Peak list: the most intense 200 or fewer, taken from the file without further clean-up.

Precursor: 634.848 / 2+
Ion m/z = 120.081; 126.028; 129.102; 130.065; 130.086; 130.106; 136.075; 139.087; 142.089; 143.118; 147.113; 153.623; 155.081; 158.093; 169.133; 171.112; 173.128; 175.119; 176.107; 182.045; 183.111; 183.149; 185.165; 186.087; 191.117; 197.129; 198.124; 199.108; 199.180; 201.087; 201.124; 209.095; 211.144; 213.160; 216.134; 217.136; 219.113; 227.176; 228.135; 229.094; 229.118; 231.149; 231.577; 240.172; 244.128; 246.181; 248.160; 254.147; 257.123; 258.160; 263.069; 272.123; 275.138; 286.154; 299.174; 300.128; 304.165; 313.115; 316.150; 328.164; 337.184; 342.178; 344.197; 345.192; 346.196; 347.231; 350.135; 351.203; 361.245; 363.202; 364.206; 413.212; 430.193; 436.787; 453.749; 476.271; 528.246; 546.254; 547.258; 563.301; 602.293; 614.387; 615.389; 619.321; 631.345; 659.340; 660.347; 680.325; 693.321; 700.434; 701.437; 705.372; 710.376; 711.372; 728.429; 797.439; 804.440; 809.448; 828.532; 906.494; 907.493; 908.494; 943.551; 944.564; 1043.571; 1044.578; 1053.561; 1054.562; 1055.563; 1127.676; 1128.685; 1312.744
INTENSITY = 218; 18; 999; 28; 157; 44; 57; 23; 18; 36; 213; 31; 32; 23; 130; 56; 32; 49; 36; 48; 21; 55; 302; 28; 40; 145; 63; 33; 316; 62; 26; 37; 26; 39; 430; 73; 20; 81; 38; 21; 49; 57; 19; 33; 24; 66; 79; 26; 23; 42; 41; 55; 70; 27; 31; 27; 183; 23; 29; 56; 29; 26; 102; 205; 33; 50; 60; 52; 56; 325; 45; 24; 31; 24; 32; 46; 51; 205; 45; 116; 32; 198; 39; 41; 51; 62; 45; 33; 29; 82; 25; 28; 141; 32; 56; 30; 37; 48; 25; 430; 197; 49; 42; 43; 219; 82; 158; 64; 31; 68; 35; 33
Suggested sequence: SKFPVFSDITK 99%
PTMs: none; Monoisotopic mass: 1267.6812 Da; Intensity explained: 53%; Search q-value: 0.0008
Fragment assignments: F immonium at 120.081 | y1-H2O at 129.102 | y1-NH3 at 130.086 | y1-H2O+i at 130.106 | y1 at 147.113 | b2-H2O at 198.124 | b2-NH3 at 199.108 | b2 at 216.134 | b2+i at 217.136 | y2 at 248.160 | SDI internal at 316.150 | FPV internal at 344.197 | b3-H2O at 345.192 | b3-H2O+i at 346.196 | FSD internal at 350.135 | y3 at 361.245 | b3 at 363.202 | b3+i at 364.206 | y8(2+) at 453.749 | y4 at 476.271 | PVFSD internal at 546.254 | PVFSD internal+i at 547.258 | y5 at 563.301 | PVFSDI internal at 659.340 | PVFSDI internal+i at 660.347 | y6 at 710.376 | y7 at 809.448 | y8 at 906.494 | y8+i at 907.493 | y8+2i at 908.494 | y9 at 1053.561 | y9+i at 1054.562 | y9+2i at 1055.563

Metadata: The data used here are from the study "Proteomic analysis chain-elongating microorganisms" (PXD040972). Digestion protease: trypsin. Which instrument and fragmentation? Q Exactive and HCD.